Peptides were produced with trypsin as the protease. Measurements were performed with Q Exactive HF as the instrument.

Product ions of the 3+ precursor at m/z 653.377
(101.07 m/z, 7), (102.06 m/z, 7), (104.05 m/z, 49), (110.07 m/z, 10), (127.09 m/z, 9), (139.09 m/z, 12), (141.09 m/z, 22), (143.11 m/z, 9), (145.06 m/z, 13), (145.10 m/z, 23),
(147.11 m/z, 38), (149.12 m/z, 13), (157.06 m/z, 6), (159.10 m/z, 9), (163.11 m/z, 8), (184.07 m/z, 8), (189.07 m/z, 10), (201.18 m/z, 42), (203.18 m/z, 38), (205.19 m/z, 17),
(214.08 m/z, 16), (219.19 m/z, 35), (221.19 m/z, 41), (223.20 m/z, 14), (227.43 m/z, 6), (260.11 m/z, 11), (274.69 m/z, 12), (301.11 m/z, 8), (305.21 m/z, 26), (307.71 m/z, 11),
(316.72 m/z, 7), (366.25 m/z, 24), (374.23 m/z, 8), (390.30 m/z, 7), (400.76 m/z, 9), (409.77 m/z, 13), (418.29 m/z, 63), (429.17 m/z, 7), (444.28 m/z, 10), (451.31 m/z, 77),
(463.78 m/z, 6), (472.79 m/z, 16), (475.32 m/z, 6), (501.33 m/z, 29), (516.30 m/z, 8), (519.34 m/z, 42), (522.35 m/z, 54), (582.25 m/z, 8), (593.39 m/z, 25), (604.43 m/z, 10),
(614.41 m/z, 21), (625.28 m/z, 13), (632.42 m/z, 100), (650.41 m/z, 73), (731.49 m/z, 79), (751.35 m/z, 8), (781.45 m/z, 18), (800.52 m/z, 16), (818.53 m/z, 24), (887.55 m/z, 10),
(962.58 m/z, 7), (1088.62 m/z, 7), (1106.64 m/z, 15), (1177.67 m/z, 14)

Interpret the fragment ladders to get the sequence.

The precursor sits at m/z 653.377 with charge 3+, so the neutral mass is 1957.109 Da.

y ladder (C-terminus first), start = water + proton (19.018):
y1 451.31: +432.29 = K(+304.21)
y2 522.35: +71.04 = A
y3 593.39: +71.04 = A
y4 650.41: +57.02 = G
y5 781.45: +131.04 = M
From the end of the y ladder to the whole peptide (MH+): 1176.67 = residues not identified by this step

b series, reading in from the N-terminus, initial value a proton (1.007):
b1 418.29: +417.28 = L/I with the terminal +304.21
b2 519.34: +101.05 = T
b3 632.42: +113.08 = L/I
b4 731.49: +99.07 = V
b5 818.53: +87.04 = S
b7 962.58: +144.05 = a gap that fits G + S (order open)
b9 1106.64: +144.06 = a gap that fits G + S (order open)
b10 1177.67: +71.03 = A

What the steps support is [iTRAQ8plex]-LTLVS(144.05 Da)(144.06 Da)AMGAAK[iTRAQ8plex]; they leave the rest open. I and L are not distinguished.

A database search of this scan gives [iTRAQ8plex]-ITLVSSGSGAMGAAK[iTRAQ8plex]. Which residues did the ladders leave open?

The gap of 144.05 is SG, calculated 144.053.
The gap of 144.06 is SG, calculated 144.053.
The peptide's calculated mass is 1957.113 Da.

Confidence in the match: confident
Annotation: y1 451.31, y2 522.35, y3 593.39, y4 650.41, y5 781.45, b1 418.29, b2 519.34, b3 632.42, b4 731.49, b5 818.53, b7 962.58, b9 1106.64, b10 1177.67, b2-H2O 501.33, b3-H2O 614.41, b5-H2O 800.52, b6-H2O 887.55, b9-H2O 1088.62, a1 390.30, a3 604.43, internal SG 145.06, internal MG 189.07, internal GAM 260.11, Imm-M 104.05, tag ion 305.21